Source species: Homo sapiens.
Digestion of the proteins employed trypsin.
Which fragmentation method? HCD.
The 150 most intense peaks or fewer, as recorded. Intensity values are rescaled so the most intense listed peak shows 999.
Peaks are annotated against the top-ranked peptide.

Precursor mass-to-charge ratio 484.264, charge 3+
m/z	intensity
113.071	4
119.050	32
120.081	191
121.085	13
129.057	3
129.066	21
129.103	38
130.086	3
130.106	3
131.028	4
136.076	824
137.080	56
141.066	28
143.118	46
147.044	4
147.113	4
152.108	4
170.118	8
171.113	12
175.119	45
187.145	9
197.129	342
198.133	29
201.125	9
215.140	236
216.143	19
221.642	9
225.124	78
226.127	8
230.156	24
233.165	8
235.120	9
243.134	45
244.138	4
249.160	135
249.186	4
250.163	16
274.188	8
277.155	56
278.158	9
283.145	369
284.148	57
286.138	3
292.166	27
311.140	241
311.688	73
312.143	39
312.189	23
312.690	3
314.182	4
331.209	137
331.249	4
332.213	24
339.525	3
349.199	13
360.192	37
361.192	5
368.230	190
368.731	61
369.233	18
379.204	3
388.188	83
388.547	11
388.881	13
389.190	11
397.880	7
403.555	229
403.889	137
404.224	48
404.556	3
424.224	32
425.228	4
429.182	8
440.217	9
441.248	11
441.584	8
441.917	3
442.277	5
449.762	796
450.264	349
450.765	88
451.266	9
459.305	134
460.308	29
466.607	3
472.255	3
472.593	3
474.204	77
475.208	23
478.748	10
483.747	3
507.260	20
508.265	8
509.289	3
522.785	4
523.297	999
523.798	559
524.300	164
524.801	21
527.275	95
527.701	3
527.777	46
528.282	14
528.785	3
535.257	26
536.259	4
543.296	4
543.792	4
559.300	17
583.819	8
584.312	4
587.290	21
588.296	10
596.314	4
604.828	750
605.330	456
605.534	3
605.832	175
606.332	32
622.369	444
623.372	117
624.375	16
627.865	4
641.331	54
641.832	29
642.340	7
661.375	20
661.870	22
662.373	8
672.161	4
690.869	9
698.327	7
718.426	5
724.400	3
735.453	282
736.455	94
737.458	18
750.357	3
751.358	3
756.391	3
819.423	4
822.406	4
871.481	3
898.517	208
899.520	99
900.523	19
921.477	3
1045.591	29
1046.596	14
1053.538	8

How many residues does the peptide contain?
Its length is 11 residues.

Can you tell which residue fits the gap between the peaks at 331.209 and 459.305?
With a residue mass of 128.095, lysine (K) matches the gap of 128.096.

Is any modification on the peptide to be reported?
No, none.

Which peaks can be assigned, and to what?
120.081: imm F, 121.085: imm F+i, 136.076: imm Y, 137.080: imm Y+i, 175.119: y(1), 215.140: a(2), 216.143: a(2)+i, 221.642: y(4)-17(2+), 225.124: b(2)-18, 226.127: b(2)-18+i, 230.156: y(4)(2+), 243.134: b(2), 244.138: b(2)+i, 249.160: internal-LY-28, 250.163: internal-LY-28+i, 274.188: y(2), 277.155: internal-LY, 278.158: internal-LY+i, 283.145: internal-YF-28, 284.148: internal-YF-28+i, 292.166: internal-YK, 311.140: internal-YF, 311.688: y(5)(2+), 312.143: internal-YF+i, 312.189: y(5)(2+)+i, 312.690: y(5)(2+)+2i, 314.182: y(3)-17, 331.209: y(3), 332.213: y(3)+i, 349.199: y(8)(3+), 368.230: y(6)(2+), 368.731: y(6)(2+)+i, 369.233: y(6)(2+)+2i, 388.188: b(3)-18, 389.190: b(3)-18+i, 403.555: y(9)(3+), 403.889: y(9)(3+)+i, 404.224: y(9)(3+)+2i, 404.556: y(9)(3+)+3i, 424.224: internal-LYF, 425.228: internal-LYF+i, 440.217: internal-YIY, 441.248: y(7)-17(2+), 442.277: y(4)-17, 449.762: y(7)(2+), 450.264: y(7)(2+)+i, 450.765: y(7)(2+)+2i, 451.266: y(7)(2+)+3i, 459.305: y(4), 460.308: y(4)+i, 474.204: internal-YFY, 475.208: internal-YFY+i, 523.297: y(8)(2+), 523.798: y(8)(2+)+i, 524.300: y(8)(2+)+2i, 524.801: y(8)(2+)+3i, 535.257: b(4)-18, 536.259: b(4)-18+i, 587.290: internal-LYFY, 588.296: internal-LYFY+i, 596.314: y(9)-17(2+), 604.828: y(9)(2+), 605.330: y(9)(2+)+i, 605.832: y(9)(2+)+2i, 606.332: y(9)(2+)+3i, 622.369: y(5), 623.372: y(5)+i, 624.375: y(5)+2i, 661.375: y(10)(2+), 698.327: b(5)-18, 718.426: y(6)-17, 735.453: y(6), 736.455: y(6)+i, 737.458: y(6)+2i, 898.517: y(7), 899.520: y(7)+i, 900.523: y(7)+2i, 1045.591: y(8), 1046.596: y(8)+i

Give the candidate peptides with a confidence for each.
ELYFYIYKGVR
Confidence: near certain
Runners-up: none close